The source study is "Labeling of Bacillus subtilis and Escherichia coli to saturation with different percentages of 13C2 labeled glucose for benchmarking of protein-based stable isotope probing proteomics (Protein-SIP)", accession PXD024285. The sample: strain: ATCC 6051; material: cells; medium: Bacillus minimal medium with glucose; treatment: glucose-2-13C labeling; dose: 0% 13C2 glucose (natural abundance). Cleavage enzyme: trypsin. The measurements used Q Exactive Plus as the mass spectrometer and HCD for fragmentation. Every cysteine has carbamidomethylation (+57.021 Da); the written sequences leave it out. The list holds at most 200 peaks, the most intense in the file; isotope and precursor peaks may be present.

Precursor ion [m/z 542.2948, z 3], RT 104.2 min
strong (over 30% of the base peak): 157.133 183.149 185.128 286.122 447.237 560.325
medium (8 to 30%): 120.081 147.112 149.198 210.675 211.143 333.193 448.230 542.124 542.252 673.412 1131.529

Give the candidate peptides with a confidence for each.
LAVPIGDGDNLLNWK
Reliability: very high, 99%
Other candidates: n/a

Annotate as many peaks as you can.
m/z 147.112: y1
m/z 333.193: y2
m/z 447.237: y3
m/z 560.325: y4
m/z 673.412: y5
m/z 1131.529: y10
m/z 185.128: b2
m/z 157.133: a2
m/z 183.149: PI-CO internal
m/z 211.143: PI internal

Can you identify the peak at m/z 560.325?
m/z 560.325 is assigned as y4, that is, the last 4 residues (LNWK), charge 1+.

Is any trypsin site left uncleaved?
None were missed.

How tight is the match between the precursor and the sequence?
The mass error is +0.3 ppm, as the calculated m/z is 542.2946.